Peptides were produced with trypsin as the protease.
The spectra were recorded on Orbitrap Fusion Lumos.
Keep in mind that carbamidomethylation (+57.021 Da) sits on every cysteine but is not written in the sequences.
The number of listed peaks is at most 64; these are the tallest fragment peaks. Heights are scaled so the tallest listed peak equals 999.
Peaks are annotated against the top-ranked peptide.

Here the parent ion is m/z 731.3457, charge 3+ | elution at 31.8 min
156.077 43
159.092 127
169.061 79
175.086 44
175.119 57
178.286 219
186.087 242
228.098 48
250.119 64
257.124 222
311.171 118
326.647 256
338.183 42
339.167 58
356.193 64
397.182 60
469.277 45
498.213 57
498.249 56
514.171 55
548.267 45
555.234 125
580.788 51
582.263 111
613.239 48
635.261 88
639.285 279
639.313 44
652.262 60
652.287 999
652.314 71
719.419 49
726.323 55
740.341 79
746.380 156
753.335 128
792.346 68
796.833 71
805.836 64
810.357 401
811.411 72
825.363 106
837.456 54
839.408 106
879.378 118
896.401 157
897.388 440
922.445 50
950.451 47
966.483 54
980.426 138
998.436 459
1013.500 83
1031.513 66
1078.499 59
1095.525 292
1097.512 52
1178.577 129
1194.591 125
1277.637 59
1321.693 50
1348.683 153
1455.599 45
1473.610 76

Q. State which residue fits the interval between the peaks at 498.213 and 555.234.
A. The spacing comes out at 57.021. That corresponds to glycine (G), residue mass 57.021.

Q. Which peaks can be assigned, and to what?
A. 169.061: b2-NH3 | 175.119: y1 | 186.087: b2 | 257.124: b3 | 326.647: y5(2+) | 338.183: y2 | 339.167: b4-NH3 | 356.193: b4 | 469.277: b5 | 498.213: y3 | 514.171: HSCE internal | 548.267: b10(2+) | 555.234: y4 | 635.261: y5-NH3 | 639.313: b12-H2O(2+) | 652.287: y5 | 719.419: b7 | 753.335: y6 | 792.346: y7-H2O | 796.833: y14-H2O(2+) | 805.836: y14(2+) | 810.357: y7 | 879.378: y8-H2O | 897.388: y8 | 966.483: b9 | 980.426: y9-H2O | 998.436: y9 | 1078.499: b10-NH3 | 1095.525: b10 | 1097.512: y10 | 1194.591: b11 | 1277.637: b12-H2O | 1455.599: y13-H2O | 1473.610: y13

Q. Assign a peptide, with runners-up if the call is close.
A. ANAVLLHSCEVTSGTPGCYR (prob. 0.99)

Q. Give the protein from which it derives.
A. Outer membrane lipoprotein RcsF (rcsF, P69411), residues 101 to 120.

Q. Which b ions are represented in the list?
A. b2, b3, b4, b5, b7, b9, b10 and b11.

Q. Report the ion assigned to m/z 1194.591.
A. m/z 1194.591 = b11; the first 11 residues (ANAVLLHSCEV), charge 1+.